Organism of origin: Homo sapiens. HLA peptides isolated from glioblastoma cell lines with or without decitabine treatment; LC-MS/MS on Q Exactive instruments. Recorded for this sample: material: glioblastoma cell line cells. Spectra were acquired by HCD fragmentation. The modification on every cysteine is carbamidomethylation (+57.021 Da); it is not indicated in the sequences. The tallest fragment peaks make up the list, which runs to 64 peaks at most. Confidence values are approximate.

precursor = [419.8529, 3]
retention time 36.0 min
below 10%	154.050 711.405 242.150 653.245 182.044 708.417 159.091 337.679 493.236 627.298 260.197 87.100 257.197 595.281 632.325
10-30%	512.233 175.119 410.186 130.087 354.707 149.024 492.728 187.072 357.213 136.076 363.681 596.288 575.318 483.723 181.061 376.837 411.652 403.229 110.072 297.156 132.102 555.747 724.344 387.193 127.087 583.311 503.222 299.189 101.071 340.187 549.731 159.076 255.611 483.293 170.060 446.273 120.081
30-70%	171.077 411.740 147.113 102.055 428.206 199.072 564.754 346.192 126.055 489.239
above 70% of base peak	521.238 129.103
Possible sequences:
- ESGEEFRM(ox)EK (almost certain)
Modified residues: oxidation on M8
Calculated mass: 1256.5343 Da
Precursor error: +2.0 ppm
Explained intensity: 43%
Cleavages seen: 6 of 9
From protein: Alpha-2-macroglobulin receptor-associated protein (LRPAP1, P30533)
Protein positions: 49-58
Observed mass: 1256.537 Da
Identified fragments:
m/z 521.238: y8^2
m/z 129.103: y1-18
m/z 147.113: y1
m/z 102.055: a1
m/z 428.206: y6^2
m/z 199.072: b2-18
m/z 564.754: y9^2
m/z 489.239: y8-64^2
m/z 512.233: y8-18^2
m/z 130.087: y1-17
m/z 492.728: y7^2
m/z 363.681: y5^2
m/z 483.723: y7-18^2
m/z 376.837: y9^3
m/z 555.747: y9-18^2
m/z 120.081: imm F